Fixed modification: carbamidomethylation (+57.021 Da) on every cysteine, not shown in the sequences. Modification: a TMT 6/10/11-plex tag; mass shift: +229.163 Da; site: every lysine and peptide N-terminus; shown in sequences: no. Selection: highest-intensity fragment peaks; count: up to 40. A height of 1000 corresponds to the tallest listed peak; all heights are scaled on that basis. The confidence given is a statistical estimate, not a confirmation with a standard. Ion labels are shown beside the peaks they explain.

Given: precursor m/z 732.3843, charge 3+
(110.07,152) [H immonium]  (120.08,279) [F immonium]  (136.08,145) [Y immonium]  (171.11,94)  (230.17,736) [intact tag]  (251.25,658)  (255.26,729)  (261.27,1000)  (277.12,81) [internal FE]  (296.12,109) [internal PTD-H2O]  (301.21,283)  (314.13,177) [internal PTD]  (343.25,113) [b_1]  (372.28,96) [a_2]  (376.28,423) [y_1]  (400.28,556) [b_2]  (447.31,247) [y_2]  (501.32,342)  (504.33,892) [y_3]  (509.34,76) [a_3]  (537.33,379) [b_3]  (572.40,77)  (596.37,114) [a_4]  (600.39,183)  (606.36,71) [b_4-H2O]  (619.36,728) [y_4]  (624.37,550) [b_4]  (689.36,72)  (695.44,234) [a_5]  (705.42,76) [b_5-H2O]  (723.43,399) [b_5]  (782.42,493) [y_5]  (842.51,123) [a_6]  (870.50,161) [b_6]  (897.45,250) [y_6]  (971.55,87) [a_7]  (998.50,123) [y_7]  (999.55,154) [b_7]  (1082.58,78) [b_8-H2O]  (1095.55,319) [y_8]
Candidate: IGHSVFETPTDYN(deam)GAK
Confidence: 0.99
Intensity explained: 71%; Backbone bonds with an ion: 15 of 15; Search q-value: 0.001; Precursor neutral mass: 2194.131 Da; Order taken from the database: none

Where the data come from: The sample was obtained from Mytilus galloprovincialis. Sample conditions: run type: fraction series; material: gills; mixed conditions: control, solvent control (acetone) and TDCPP 10 µg/L at 7 and 28 days; extract: high pH reversed-phase peptide fraction; fraction: fraction 4. Cleavage enzyme: trypsin. The instrument in this experiment was LTQ Orbitrap Elite.